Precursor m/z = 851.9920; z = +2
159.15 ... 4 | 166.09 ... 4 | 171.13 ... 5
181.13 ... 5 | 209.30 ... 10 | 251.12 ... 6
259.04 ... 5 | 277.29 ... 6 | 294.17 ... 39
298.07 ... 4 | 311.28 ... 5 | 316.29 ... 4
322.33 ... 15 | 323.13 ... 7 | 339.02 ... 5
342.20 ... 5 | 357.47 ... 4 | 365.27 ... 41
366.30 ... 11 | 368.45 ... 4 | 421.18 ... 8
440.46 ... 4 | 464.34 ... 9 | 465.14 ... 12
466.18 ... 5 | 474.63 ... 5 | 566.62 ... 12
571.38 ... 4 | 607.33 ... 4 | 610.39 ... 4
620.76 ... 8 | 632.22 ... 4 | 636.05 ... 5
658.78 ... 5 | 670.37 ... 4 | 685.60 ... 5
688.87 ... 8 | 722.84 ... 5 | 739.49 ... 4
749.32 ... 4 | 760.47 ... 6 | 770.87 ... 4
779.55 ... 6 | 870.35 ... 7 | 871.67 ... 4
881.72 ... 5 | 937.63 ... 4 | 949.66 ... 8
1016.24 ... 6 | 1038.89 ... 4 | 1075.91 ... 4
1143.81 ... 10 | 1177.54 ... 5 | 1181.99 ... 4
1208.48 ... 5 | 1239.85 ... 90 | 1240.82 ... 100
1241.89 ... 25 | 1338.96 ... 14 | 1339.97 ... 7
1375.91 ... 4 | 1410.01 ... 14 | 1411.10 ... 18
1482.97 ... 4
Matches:
#1 [Carbamyl]-LHAVPSQGLWLLGLR	0.40
Annotated peaks:
159.15,Imm-W
294.17,b2
365.27,b3
366.30,b3 13C
440.46,y4-18
464.34,b4
571.38,y5
620.76,y11^2
739.49,y6-18
1239.85,y11
1338.96,y12
1339.97,y12 13C
1410.01,y13

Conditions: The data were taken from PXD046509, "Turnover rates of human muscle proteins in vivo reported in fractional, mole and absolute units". This sample is of Homo sapiens origin. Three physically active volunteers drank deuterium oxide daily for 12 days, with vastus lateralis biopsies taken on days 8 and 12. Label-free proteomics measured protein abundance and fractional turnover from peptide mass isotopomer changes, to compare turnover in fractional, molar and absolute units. The sample: material: vastus lateralis muscle; clinical group: healthy, physically active; treatment: daily deuterium oxide (D2O) intake; time: day 8 of D2O intake. Digestion of the proteins employed trypsin. The measurements used Q Exactive HF as the mass spectrometer and HCD for fragmentation. Fragment tolerance: 0.5 m/z.